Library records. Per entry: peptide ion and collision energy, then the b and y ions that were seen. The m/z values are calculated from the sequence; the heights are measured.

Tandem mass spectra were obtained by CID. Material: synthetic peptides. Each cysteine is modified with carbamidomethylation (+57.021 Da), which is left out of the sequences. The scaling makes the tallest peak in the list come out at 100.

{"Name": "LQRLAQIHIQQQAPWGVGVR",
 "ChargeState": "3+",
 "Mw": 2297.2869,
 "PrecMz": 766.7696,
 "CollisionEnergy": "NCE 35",
 "mzs": [242.150,244.153,256.171,274.187,331.209,385.719,398.251,412.261,430.277,480.791,485.267,487.299,511.335,537.333,549.296,582.372,601.362,613.325,665.391,669.867,673.378,710.431,729.420,738.397,770.431,813.465,823.515,841.468,858.968,894.487,906.505,935.016,951.029,960.574,969.526,1013.061,1062.595,1073.658,1097.585,1201.716,1225.644,1329.775,1338.728,1457.833,1475.787,1528.871,1588.871],
 "intensities": [2,2,3,2,14,5,10,7,6,100,4,18,6,43,3,10,54,6,56,5,19,30,81,43,14,1,71,63,3,2,7,16,13,40,46,5,9,29,44,5,44,2,19,1,2,3,1],
 "label": ["b2","y5^2","b4^2","y2","y3","y7^2","b3","b7^2","y4","b8^2","y9^2","y5","b4","b9^2","y10^2","b5","b10^2","y11^2","b11^2","y12^2","y6","b6","b12^2","y13^2","y7","b14^2","b7","y8","y15^2","y16^2","b15^2","b16^2","y17^2","b8","y9","b18^2","b19^2","b9","y10","b10","y11","b11","y12","b12","y13","b13","y14"]}

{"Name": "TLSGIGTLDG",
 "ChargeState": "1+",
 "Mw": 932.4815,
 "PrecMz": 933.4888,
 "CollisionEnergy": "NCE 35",
 "mzs": [302.171,304.150,359.193,405.198,462.219,472.277,529.298,575.304,630.346,632.325,719.357,743.430,832.441,858.457],
 "intensities": [1,1,3,3,12,20,17,13,21,35,78,57,1,100],
 "label": ["b3","y3","b4","y4","y5","b5","b6","y6","b7","y7","y8","b8","y9","b9"]}

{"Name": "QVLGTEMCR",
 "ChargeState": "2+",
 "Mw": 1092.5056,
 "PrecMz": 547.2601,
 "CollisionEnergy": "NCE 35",
 "mzs": [175.119,228.134,298.120,335.150,341.218,348.644,377.155,398.240,433.697,466.190,483.231,499.287,595.233,628.330,696.280,753.302,759.371,866.386,919.401,965.454],
 "intensities": [6,22,1,26,15,2,3,2,95,40,9,6,63,4,28,100,3,92,3,2],
 "label": ["y1","b2","y4^2","y2","b3","y5^2","y6^2","b4","y7^2","y3","y8^2","b5","y4","b6","y5","y6","b7","y7","b8","y8"]}

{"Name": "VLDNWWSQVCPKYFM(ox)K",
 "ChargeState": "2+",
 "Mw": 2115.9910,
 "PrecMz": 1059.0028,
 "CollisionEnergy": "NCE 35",
 "mzs": [294.148,328.187,441.217,442.230,604.280,628.309,652.312,732.375,745.352,757.366,814.388,829.428,838.392,838.898,895.413,901.420,912.432,952.927,985.950,989.458,1009.469,1029.479,1088.527,1128.547,1216.585,1288.578,1303.617,1385.631,1489.697,1513.726,1675.776,1676.789,1823.857,1904.846,1970.893],
 "intensities": [1,2,14,21,17,17,2,6,9,3,11,100,16,16,56,5,8,30,11,79,11,21,27,23,19,16,74,1,47,5,5,19,10,1,2],
 "label": ["y2","b3","y3","b4","y4","b5","y10^2","y5","y11^2","b12^2","b6","y6","y12^2","b13^2","y13^2","b7","b14^2","y14^2","b15^2","y7","y15^2","b8","y8","b9","y9","b10","y10","b11","y11","b12","y12","b13","b14","y14","b15"]}

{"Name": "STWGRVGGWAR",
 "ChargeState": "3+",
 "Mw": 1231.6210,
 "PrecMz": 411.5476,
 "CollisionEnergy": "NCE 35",
 "mzs": [123.582,175.119,189.087,216.621,245.132,246.156,273.643,294.648,344.182,372.693,375.166,401.204,401.228,432.188,432.235,489.257,494.243,546.278,573.302,588.289,645.347,687.357,744.379,801.400,801.448],
 "intensities": [1,2,100,2,2,5,3,3,7,5,8,9,9,4,4,9,3,10,4,4,2,1,1,1,1],
 "label": ["y2^2","y1","b2","y3^2","y4^2","y2","y5^2","b5^2","b6^2","b7^2","b3","b8^2","y7^2","b4","y3","y4","b9^2","y5","y10^2","b5","y6","b6","b7","b8","y7"]}

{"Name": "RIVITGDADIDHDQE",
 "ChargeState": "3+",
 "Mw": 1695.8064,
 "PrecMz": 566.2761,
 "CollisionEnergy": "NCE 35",
 "mzs": [185.134,264.606,270.192,276.119,292.200,320.711,322.120,369.261,378.224,378.662,391.146,413.743,436.175,471.256,471.694,482.345,527.798,528.205,529.207,557.718,583.393,585.312,608.242,640.414,643.232,653.841,664.784,711.355,714.318,755.441,756.316,775.384,826.478,871.343,941.505,942.380,1057.407,1114.428],
 "intensities": [1,1,1,1,3,1,1,5,7,7,1,22,3,21,21,9,22,14,5,27,6,3,4,3,13,6,1,8,1,10,9,100,4,8,12,6,1,1],
 "label": ["b3^2","y4^2","b2","y2","b5^2","b6^2","y5^2","b3","b7^2","y6^2","y3","b8^2","y7^2","b9^2","y8^2","b4","b10^2","y4","y9^2","y10^2","b5","b11^2","y11^2","b6","y5","b12^2","y12^2","b13^2","y13^2","b7","y6","b14^2","b8","y7","b9","y8","y9","y10"]}

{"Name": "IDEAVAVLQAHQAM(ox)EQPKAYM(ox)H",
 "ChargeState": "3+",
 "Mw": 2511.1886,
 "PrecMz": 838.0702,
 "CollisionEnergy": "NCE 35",
 "mzs": [269.110,303.112,333.157,358.161,381.684,429.198,466.175,510.234,528.266,537.213,574.309,583.752,599.304,619.271,638.338,665.308,698.372,747.375,751.829,762.360,787.348,811.456,811.896,851.377,890.419,924.451,939.515,957.453,988.499,1010.552,1019.461,1078.025,1105.549,1147.611,1166.497,1237.534,1275.669,1346.706,1365.593,1493.742,1502.651,1622.784,1750.843],
 "intensities": [3,2,1,8,8,28,11,15,21,15,2,7,30,6,8,6,40,15,48,97,49,43,43,15,9,6,12,100,1,27,6,29,7,21,8,11,5,5,3,2,2,2,13],
 "label": ["y4^2","y2","y5^2","b3","y6^2","b4","y3","y8^2","b5","y4","b11^2","y9^2","b6","y10^2","b12^2","y5","b7","b14^2","y12^2","y6","y13^2","b8","b15^2","y14^2","y7","b17^2","b9","y16^2","b18^2","b10","y8","y19^2","b20^2","b11","y9","y10","b12","b13","y11","b14","y12","b15","b16"]}

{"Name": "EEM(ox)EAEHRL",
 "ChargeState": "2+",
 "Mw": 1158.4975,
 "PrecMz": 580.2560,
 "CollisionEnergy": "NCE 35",
 "mzs": [259.092,288.203,377.696,406.128,425.262,451.213,514.709,515.735,535.170,554.305,606.208,625.342,735.250,754.384,872.309,901.420],
 "intensities": [6,26,1,7,77,73,100,20,8,49,4,35,8,23,9,11],
 "label": ["b2","y2","y6^2","b3","y3","y7^2","b8^2","y8^2","b4","y4","b5","y5","b6","y6","b7","y7"]}

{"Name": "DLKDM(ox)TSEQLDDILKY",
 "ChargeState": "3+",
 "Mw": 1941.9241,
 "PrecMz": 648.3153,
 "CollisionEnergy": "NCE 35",
 "mzs": [182.081,212.134,229.118,310.141,310.176,326.189,357.213,360.665,404.181,423.260,440.245,468.703,472.240,504.274,532.732,536.344,568.795,589.274,612.311,619.276,662.835,704.301,720.323,736.353,760.843,766.398,807.355,817.385,857.914,879.482,881.432,914.456,936.398,1007.541,1064.456,1136.583,1177.541,1223.615,1292.568,1324.663,1407.594,1471.698,1520.678,1633.763],
 "intensities": [1,1,1,7,7,1,1,1,1,3,1,2,1,1,4,1,1,8,1,1,1,2,1,1,7,5,3,41,1,2,100,1,2,1,1,1,1,1,1,1,1,1,1,2],
 "label": ["y1","y3^2","b2","b5^2","y2","y5^2","b3","b6^2","b7^2","y3","y7^2","b8^2","b4","y8^2","b9^2","y4","y9^2","b10^2","y10^2","b5","y11^2","b12^2","b6","y12^2","b13^2","y6","b7","b14^2","y14^2","y7","b15^2","y15^2","b8","y8","b9","y9","b10","y10","b11","y11","b12","y12","b13","b14"]}

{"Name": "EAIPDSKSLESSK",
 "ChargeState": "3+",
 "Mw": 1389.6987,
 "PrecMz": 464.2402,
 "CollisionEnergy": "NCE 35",
 "mzs": [147.113,201.087,225.613,234.145,282.155,314.171,321.177,325.671,389.719,411.224,414.709,433.235,450.219,471.251,490.748,526.251,535.772,539.275,563.304,579.288,595.817,613.283,650.336,741.378,828.410,865.463],
 "intensities": [1,1,1,1,1,1,1,1,1,1,1,8,4,1,6,3,1,100,1,1,4,1,1,1,1,1],
 "label": ["y1","b2","y4^2","y2","y5^2","b3","y3","y6^2","y7^2","b4","b8^2","y8^2","y4","b9^2","y9^2","b5","b10^2","y10^2","y5","b11^2","y11^2","b6","y6","b7","b8","y8"]}

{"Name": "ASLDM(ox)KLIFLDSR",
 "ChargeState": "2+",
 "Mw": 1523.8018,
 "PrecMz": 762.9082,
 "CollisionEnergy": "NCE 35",
 "mzs": [262.151,272.160,375.711,377.178,387.187,388.205,432.253,490.262,496.300,518.281,534.223,569.818,627.332,632.336,637.330,662.318,675.852,683.874,727.390,750.414,775.402,863.499,888.486,991.594,1035.554,1138.629,1148.638,1253.656,1263.665,1350.697,1366.740],
 "intensities": [77,3,4,18,12,7,4,27,10,19,15,54,27,34,100,20,4,17,47,67,21,73,48,26,15,14,11,9,66,13,2],
 "label": ["y2","b3","y6^2","y3","b4","b7^2","y7^2","y4","y8^2","b9^2","b5","y9^2","y10^2","b11^2","y5","b6","b12^2","y11^2","y12^2","y6","b7","y7","b8","y8","b9","y9","b10","y10","b11","b12","y11"]}